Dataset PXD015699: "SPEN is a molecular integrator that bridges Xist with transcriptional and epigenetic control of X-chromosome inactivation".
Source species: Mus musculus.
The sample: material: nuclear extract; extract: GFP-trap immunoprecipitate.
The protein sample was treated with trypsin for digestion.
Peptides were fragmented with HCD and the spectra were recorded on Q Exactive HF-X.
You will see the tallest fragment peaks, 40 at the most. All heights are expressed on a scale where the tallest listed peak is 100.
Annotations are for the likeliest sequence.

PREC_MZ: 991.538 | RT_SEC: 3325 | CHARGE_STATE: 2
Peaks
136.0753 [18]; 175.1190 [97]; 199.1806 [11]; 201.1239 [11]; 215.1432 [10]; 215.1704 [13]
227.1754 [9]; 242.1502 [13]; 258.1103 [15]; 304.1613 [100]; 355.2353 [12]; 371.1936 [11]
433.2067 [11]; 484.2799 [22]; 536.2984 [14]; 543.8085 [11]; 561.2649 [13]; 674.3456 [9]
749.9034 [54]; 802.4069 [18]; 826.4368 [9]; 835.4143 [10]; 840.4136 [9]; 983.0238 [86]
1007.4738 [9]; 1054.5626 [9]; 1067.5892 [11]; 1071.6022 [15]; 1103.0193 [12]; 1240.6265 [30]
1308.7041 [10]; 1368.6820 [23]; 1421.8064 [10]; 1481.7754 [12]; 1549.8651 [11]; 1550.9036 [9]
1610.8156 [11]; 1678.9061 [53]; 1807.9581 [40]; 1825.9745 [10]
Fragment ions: y1+ +R 175.1190; y2+ +E 304.1613; y3+ +E 433.2067; y4+ +Q 561.2649; y5+ +L 674.3456; y6+ +Q 802.4069; y8+ +RL 1071.6022; y8++ 536.2984; y12++ 749.9034; b2+ +LL 227.1754; b3+ +Q 355.2353; b4+ +E 484.2799; b9+ 1067.5892; b12+ +LQL 1421.8064; b13+ +Q 1549.8651; b14+ +E 1678.9061; b15+ +E 1807.9581; y8-NH3+ 1054.5626; y10-NH3+ 1240.6265; y11-NH3+ 1368.6820; y12-NH3+ 1481.7754; y13-NH3+ 1610.8156; a2+ 199.1806; precursor-NH3++ 983.0238; int(LQ) 242.1502; int(QE) 258.1103; int(LQE) 371.1936
Top hit: LLQELQGERLQLQEER
ID confidence: 0.99
Formula: C84H144N26O29
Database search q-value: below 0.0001
Residues the ladder does not order: L5-E8